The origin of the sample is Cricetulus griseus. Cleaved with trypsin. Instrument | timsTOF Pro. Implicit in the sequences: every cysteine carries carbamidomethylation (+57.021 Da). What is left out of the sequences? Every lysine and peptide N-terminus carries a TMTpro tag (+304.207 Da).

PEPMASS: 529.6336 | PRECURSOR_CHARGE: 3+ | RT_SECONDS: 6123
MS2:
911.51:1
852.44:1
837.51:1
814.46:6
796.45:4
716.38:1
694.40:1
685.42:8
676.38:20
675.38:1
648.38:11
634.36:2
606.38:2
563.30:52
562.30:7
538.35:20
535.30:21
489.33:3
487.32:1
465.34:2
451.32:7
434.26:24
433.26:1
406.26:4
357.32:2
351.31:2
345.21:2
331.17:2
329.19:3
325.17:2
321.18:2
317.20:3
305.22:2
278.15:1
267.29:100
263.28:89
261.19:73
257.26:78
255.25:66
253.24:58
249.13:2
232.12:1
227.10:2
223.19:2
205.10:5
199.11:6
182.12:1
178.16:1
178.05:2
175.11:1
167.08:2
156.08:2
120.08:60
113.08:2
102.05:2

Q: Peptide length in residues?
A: The peptide is 8 residues long.

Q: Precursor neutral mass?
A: Neutral mass: 1585.879 Da; formula: (m/z − 1.00728) × 3.

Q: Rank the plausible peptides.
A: EEIPEFSK
Assignment confidence: confident
Not ruled out: none found

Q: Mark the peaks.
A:
| m/z | ion |
|---|---|
| 120.08 | imm. F |
| 563.30 | b2 |
| 434.26 | b1 |
| 535.30 | a2 |
| 538.35 | y2 |
| 676.38 | b3 |
| 648.38 | a3 |
| 685.42 | y3 |
| 451.32 | y1 |
| 814.46 | y4 |
| 796.45 | y4-H2O |
| 406.26 | a1 |
| 911.51 | y5 |

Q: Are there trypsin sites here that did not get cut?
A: None present.